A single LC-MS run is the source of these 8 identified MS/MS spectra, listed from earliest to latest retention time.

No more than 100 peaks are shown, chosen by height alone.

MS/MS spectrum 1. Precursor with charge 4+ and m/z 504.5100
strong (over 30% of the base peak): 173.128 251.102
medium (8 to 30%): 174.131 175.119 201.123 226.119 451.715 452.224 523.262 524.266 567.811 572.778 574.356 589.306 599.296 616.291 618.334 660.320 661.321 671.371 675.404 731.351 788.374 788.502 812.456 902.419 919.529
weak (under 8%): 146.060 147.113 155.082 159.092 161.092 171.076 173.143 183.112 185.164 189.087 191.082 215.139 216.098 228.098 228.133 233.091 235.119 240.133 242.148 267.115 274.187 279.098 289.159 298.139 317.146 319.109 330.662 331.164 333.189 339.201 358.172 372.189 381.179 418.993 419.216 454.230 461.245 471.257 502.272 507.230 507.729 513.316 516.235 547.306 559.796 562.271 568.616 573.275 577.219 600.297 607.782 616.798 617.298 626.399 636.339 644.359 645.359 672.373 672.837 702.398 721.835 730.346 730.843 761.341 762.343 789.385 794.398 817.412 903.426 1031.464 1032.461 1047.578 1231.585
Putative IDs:
1. SLLNKDLSLENGAHAYNR: highly likely, 90%
Modifications: none
Share of listed intensity explained: 54%
Cleavages seen: 15 of 17
Order not fixed by the main ion series: S1-L2, L3-N4
Fragment matches: 173.128 a2, 174.131 a2 isotope, 175.119 y1, 183.112 b2-H2O, 201.123 b2, 228.133 internal LN, 289.159 y2, 330.662 y5++, 331.164 y5++ isotope, 358.172 internal NKD, 451.715 y8++, 452.224 y3, 471.257 internal LNKD, 507.230 y9-H2O++, 507.729 y9-NH3++, 516.235 y9++, 523.262 y4, 524.266 y4 isotope, 572.778 y10++, 573.275 y10++ isotope, 607.782 y11-NH3++, 616.291 y11++, 616.798 y11++ isotope, 617.298 y11++ 2nd isotope, 660.320 y5, 661.321 y5 isotope, 671.371 b6, 672.373 b6 isotope, 672.837 y12++, 721.835 y13-NH3++, 730.346 y13++, 730.843 y13++ isotope, 731.351 y6, 788.374 y7, 794.398 y14++, 902.419 y8, 903.426 y8 isotope, 1031.464 y9, 1032.461 y9 isotope, 1231.585 y11

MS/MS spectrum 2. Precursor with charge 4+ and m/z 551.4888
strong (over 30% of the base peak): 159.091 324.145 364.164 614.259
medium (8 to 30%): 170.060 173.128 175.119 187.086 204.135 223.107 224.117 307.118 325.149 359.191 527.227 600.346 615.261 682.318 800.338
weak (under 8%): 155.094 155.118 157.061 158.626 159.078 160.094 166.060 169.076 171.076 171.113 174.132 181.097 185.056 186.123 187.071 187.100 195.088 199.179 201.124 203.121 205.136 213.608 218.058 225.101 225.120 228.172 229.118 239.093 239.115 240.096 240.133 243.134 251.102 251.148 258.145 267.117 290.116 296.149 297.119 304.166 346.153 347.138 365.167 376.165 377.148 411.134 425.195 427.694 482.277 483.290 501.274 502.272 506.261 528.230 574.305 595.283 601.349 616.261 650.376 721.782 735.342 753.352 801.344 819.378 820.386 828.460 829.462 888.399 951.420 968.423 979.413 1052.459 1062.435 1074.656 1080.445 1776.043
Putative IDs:
1. WHTGERPFMC(+57.02)TWSYC(+57.02)GK: highly likely, 90%
Modifications: carbamidomethylation on C10 and carbamidomethylation on C15
Share of listed intensity explained: 62%
Cleavages seen: 7 of 16
Order not fixed by the main ion series: W1-H2, G4-T11, G16-K17
Fragment matches: 159.091 imm. W, 160.094 imm. W isotope, 186.123 y2-H2O, 187.071 internal GE, 204.135 y2, 205.136 y2 isotope, 218.058 internal C(+57.02)G, 223.107 internal SY-CO, 239.115 internal HT, 251.102 internal SY, 296.149 a2, 324.145 b2, 325.149 b2 isotope, 346.153 y3-H2O, 347.138 y3-NH3, 364.164 y3, 365.167 y3 isotope, 376.165 internal PFM, 411.134 internal SYC(+57.02), 425.195 b3, 527.227 y4, 528.230 y4 isotope, 614.259 y5, 615.261 y5 isotope, 616.261 y5 2nd isotope, 800.338 y6, 801.344 y6 isotope

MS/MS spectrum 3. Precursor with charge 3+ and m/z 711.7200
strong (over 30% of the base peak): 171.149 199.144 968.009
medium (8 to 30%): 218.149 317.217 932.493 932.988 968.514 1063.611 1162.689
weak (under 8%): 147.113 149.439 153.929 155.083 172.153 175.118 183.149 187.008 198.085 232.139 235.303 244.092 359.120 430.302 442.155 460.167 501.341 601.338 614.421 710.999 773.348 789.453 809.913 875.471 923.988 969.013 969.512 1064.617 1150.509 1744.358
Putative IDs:
1. VVANGDTAN(+0.98)KVGTYQLAIVAK: highly likely, 85%
2. something else: less likely, 15%
Modifications: deamidation on N9
Share of listed intensity explained: 83%
Cleavages seen: 12 of 20
Order not fixed by the main ion series: G5-D6, T7-K10, G12-Q15
Fragment matches: 147.113 y1, 171.149 a2, 172.153 a2 isotope, 199.144 b2, 218.149 y2, 317.217 y3, 430.302 y4, 501.341 y5, 614.421 y6, 789.453 y15++, 875.471 y17++, 923.988 y18-NH3++, 932.493 y18++, 932.988 y18++ isotope, 968.009 y19++, 968.514 y19++ isotope, 969.013 y19++ 2nd isotope, 969.512 y19++ 3rd isotope, 1063.611 y10, 1064.617 y10 isotope, 1162.689 y11

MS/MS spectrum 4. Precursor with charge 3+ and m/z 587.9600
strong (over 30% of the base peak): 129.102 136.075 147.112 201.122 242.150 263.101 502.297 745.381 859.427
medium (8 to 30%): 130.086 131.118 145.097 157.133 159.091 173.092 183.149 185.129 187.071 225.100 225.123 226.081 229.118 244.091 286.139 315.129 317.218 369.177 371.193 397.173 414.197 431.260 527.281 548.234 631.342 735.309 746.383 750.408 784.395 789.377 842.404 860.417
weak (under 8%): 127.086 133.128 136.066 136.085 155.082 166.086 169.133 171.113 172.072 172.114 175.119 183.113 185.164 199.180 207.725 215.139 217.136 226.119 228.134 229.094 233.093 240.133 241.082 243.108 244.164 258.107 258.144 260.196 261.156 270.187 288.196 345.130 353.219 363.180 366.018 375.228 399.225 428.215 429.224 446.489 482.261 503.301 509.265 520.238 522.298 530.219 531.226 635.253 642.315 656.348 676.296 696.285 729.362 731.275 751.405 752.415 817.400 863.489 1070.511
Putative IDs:
1. IQEGVFDIN(+0.98)NEANGIK: highly likely, 95%
Modifications: deamidation on N9
Share of listed intensity explained: 41%
Cleavages seen: 13 of 15
Order not fixed by the main ion series: I1-Q2, F6-D7
Fragment matches: 129.102 y1-H2O, 130.086 y1-NH3, 147.112 y1, 225.123 b2-NH3, 242.150 b2, 243.108 internal ANG, 260.196 y2, 286.139 internal EGV, 315.129 internal QEG, 317.218 y3, 371.193 b3, 414.197 internal QEGV, 428.215 b4, 431.260 y4, 502.297 y5, 503.301 y5 isotope, 527.281 b5, 631.342 y6, 745.381 y7, 746.383 y7 isotope, 789.377 b7, 842.404 y8-H2O, 860.417 y8, 1070.511 y10-H2O

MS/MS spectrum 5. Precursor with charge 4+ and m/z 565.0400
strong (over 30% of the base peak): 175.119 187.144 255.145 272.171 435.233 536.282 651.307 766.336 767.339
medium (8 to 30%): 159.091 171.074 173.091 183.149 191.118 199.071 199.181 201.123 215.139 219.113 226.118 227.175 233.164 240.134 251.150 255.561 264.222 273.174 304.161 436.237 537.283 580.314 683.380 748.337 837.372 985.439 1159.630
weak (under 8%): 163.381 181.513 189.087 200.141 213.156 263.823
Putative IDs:
1. YKRNENQLIIFADDTYPR picked at isotope +1: highly likely, 90%
Modifications: none
Share of listed intensity explained: 67%
Cleavages seen: 8 of 17
Order not fixed by the main ion series: Y1-I9, I10-F11
Fragment matches: 175.119 y1, 191.118 internal FA-CO, 199.181 internal LI-CO, 219.113 internal FA, 227.175 internal LI, 255.145 y2-NH3, 272.171 y2, 273.174 y2 isotope, 435.233 y3, 436.237 y3 isotope, 536.282 y4, 537.283 y4 isotope, 580.314 b9++, 651.307 y5, 766.336 y6, 767.339 y6 isotope, 837.372 y7

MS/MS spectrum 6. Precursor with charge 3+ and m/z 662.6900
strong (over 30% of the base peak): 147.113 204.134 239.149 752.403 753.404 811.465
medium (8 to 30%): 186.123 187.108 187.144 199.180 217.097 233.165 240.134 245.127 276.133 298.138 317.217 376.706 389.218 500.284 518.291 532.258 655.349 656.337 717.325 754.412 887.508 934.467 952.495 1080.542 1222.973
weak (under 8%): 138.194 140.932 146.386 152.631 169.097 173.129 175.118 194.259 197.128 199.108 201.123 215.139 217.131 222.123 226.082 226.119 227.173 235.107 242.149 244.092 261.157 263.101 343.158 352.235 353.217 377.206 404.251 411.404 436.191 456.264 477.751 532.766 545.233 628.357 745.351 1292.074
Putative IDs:
1. QKLFQFLQAEPHNSLGK picked at isotope +1: highly likely, 90%
Modifications: none
Share of listed intensity explained: 67%
Cleavages seen: 9 of 16
Order not fixed by the main ion series: Q1-L7, A9-E10
Fragment matches: 147.113 y1, 173.129 internal SL-CO, 186.123 y2-H2O, 187.108 y2-NH3, 201.123 internal SL, 204.134 y2, 233.165 internal LF-CO, 239.149 b2-H2O, 240.134 b2-NH3, 242.149 internal LQ, 261.157 internal LF, 276.133 internal FQ, 298.138 internal AEP, 317.217 y3, 352.235 b3-H2O, 353.217 b3-NH3, 376.706 y7++, 377.206 y7++ isotope, 389.218 internal LFQ, 404.251 y4, 436.191 internal PHNS, 500.284 b4-NH3, 518.291 y5, 532.258 y10-NH3++, 655.349 y6, 752.403 y7, 753.404 y7 isotope, 754.412 y7 2nd isotope, 887.508 b7-H2O, 934.467 y9-H2O, 952.495 y9, 1080.542 y10

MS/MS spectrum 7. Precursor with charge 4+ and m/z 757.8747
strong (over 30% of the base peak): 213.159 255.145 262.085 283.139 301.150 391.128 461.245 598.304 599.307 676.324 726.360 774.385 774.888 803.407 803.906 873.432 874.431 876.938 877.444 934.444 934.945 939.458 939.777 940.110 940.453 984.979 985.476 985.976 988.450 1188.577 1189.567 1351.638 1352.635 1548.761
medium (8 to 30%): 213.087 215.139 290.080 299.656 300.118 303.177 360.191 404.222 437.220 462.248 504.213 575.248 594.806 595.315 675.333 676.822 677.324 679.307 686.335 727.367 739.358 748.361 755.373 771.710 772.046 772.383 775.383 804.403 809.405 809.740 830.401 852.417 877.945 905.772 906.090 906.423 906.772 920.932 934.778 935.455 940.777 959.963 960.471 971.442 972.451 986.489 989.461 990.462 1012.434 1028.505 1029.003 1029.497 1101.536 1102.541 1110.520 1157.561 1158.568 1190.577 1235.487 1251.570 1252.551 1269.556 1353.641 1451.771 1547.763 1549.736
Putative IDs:
1. VITC(+57.02)EIAWHNKEPVYSLDFQHGTAGR: almost certain, 99%
Modifications: carbamidomethylation on C4
Share of listed intensity explained: 54%
Cleavages seen: 18 of 25
Order not fixed by the main ion series: V1-I2, A7-W8, N10-E12, P13-V14, A24-R26
Fragment matches: 213.159 b2, 215.139 internal IT, 262.085 internal TC(+57.02), 290.080 internal C(+57.02)E, 299.656 y6++, 303.177 y3, 360.191 internal PVY, 391.128 internal TC(+57.02)E, 404.222 y4, 437.220 y8++, 461.245 y5, 462.248 y5 isotope, 504.213 internal ITC(+57.02)E, 598.304 y6, 599.307 y6 isotope, 675.333 internal PVYSLD, 676.324 y12++, 676.822 y12++ isotope, 677.324 y12++ 2nd isotope, 726.360 y7, 727.367 y7 isotope, 771.710 y20+++, 772.046 y20+++ isotope, 772.383 y20+++ 2nd isotope, 774.385 y14++, 774.888 y14++ isotope, 775.383 y14++ 2nd isotope, 809.405 y21+++, 809.740 y21+++ isotope, 830.401 y15-NH3++, 852.417 y22+++, 873.432 y8, 874.431 y8 isotope, 905.772 y23+++, 939.458 y24+++, 959.963 y17++, 960.471 y17++ isotope, 971.442 y9-NH3, 988.450 y9, 989.461 y9 isotope, 990.462 y9 2nd isotope, 1028.505 y18++, 1029.003 y18++ isotope, 1029.497 y18++ 2nd isotope, 1101.536 y10, 1102.541 y10 isotope, 1188.577 y11, 1351.638 y12, 1352.635 y12 isotope, 1353.641 y12 2nd isotope, 1547.763 y14, 1548.761 y14 isotope

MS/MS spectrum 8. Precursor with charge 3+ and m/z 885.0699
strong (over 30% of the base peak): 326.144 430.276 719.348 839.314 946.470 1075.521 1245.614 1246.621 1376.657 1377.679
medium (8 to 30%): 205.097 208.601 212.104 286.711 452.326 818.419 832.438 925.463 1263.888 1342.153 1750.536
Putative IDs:
1. FGSQC(+57.02)MQPNNIMGIENIC(+57.02)ELAAR: highly likely, 90%
Modifications: carbamidomethylation on C5 and carbamidomethylation on C18
Share of listed intensity explained: 70%
Cleavages seen: 9 of 22
Order not fixed by the main ion series: F1-G2, S3-Q7, P8-I11, G13-I14, C18-E19, L20-R23
Fragment matches: 205.097 b2, 212.104 internal PN, 326.144 internal PNN, 430.276 y4, 719.348 y6, 832.438 y7, 839.314 b7, 946.470 y8, 1075.521 y9, 1245.614 y11, 1246.621 y11 isotope, 1376.657 y12

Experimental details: Biological source: Homo sapiens. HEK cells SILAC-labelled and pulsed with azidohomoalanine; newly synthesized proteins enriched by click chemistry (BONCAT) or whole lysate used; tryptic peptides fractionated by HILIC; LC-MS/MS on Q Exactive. Experimental condition: material: cultured cells; fraction: HILIC fraction 12. Digested with trypsin. MS/MS fragmentation: HCD.